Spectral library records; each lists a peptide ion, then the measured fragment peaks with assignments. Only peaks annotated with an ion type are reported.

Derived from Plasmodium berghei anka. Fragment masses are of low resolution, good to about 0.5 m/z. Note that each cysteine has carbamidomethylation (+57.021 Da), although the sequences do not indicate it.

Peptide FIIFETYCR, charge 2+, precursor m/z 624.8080
-----
233.1, 100.00 = a2
988.3, 99.56 = y7
875.3, 96.34 = y6
261.2, 62.55 = b2
728.2, 36.21 = y5
989.3, 35.67 = y7 13C
876.2, 32.28 = y6 13C
599.2, 25.00 = y4
136.1, 12.51 = imm. Y
175.1, 10.44 = y1
498.1, 8.41 = y3
374.3, 7.13 = b3
729.2, 7.04 = y5 13C
318.1, 6.95 = y2-NH3
481.1, 5.74 = y3-NH3
710.2, 5.26 = y5-H2O
1101.4, 5.20 = y8
600.1, 5.15 = y4 13C
858.3, 4.58 = y6-NH3
335.1, 4.25 = y2
582.2, 4.07 = y4-NH3
-----
Confidence: high